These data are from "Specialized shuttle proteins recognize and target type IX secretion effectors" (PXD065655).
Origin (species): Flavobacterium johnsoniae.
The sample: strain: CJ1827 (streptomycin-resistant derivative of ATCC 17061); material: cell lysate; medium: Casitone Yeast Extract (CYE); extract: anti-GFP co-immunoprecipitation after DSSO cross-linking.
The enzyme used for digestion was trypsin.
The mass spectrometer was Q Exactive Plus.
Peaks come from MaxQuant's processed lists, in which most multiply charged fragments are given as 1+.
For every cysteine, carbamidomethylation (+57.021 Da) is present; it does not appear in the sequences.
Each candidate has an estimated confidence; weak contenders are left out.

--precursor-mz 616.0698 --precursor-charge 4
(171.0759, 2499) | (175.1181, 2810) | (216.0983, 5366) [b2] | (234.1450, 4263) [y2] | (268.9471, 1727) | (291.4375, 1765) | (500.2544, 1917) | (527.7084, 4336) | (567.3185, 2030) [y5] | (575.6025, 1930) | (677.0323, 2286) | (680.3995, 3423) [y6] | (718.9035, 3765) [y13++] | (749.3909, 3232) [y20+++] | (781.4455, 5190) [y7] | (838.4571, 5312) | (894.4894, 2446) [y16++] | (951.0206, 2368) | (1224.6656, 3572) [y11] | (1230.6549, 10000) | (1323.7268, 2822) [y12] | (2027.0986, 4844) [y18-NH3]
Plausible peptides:
  TNSDQQITHIVGEKETLYGLSK, probability 90%
Mods: none; Chemical formula: C106H173N29O38; Monoisotopic mass: 2460.2496 Da; Intensity explained: 53%; From protein: Peptidoglycan-binding LysM (Fjoh_2378, A5FHB5); Taxon: Flavobacterium johnsoniae; Precursor neutral mass: 2460.250 Da; Order not fixed by the main ion series: T1-N2, S3-Q6, I7-H9, G12-E15, Y18-L20, S21-K22